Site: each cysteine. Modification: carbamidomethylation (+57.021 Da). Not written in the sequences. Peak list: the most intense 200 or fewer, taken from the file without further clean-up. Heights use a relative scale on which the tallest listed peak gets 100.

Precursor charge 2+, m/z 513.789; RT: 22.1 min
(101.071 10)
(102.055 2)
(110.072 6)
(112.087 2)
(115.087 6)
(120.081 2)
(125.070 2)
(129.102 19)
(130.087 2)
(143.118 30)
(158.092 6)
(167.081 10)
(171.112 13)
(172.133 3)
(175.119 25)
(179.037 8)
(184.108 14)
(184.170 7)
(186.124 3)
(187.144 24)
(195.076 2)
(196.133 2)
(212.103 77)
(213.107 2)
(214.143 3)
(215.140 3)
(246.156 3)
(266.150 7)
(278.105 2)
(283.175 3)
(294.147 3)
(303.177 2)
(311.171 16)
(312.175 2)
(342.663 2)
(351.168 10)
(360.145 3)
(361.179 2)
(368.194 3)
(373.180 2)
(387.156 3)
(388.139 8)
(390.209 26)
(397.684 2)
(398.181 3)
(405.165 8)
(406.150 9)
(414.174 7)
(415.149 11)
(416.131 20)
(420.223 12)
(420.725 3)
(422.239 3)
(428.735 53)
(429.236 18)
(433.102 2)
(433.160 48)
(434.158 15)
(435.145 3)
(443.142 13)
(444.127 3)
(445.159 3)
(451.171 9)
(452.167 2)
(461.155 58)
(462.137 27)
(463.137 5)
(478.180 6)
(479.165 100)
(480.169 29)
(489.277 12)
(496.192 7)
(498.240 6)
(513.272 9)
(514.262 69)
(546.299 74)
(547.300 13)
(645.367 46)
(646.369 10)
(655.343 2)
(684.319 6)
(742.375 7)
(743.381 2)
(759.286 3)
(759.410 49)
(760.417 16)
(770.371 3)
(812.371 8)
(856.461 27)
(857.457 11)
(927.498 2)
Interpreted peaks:
175.119 → y1
303.177 → y2
390.209 → y3
489.277 → y4
546.299 → y5
645.367 → y6
759.410 → y7
856.461 → y8
428.735 → y8(2+)
927.498 → y9
171.112 → b2
158.092 → y1-17
373.180 → y3-17
420.223 → y8-17(2+)
143.118 → a2
311.171 → internal-PNV
368.194 → internal-PNVG
101.071 → Imm-Q
112.087 → Imm-R-17
312.175 → internal-PNV iso1
420.725 → y8-17(2+) iso1
429.236 → y8(2+) iso1
547.300 → y5 iso1
646.369 → y6 iso1
760.417 → y7 iso1
857.457 → y8 iso1
Proposed peptide: VAPNVGVSQR
Posterior probability: 99%
Runners-up: none
Modified residues: none; Formula: C43H75N15O14; Theoretical neutral mass: 1025.5618 Da; Explained intensity: 39%; Cleavages seen: 9 of 9; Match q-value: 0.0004; Order not shown by the fragments: none

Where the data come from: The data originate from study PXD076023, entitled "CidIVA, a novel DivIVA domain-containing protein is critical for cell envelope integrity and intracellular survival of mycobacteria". The study examines the function of DivIVA-domain proteins of Mycobacterium smegmatis, here the interaction partners of Msm5083 in lipid biogenesis. Anti-FLAG immunoprecipitates from a strain expressing 3XFLAG-tagged Msm5083 and from a control strain carrying the empty 3XFLAG vector, both grown 12 h, were compared in four biological replicates each. The sample: organism: Mycobacterium smegmatis; material: cell lysate immunoprecipitate; treatment: anti-FLAG pull-down; time: 12 h growth. The enzyme used for digestion was trypsin. Instrument = orbitrap; fragmentation = HCD.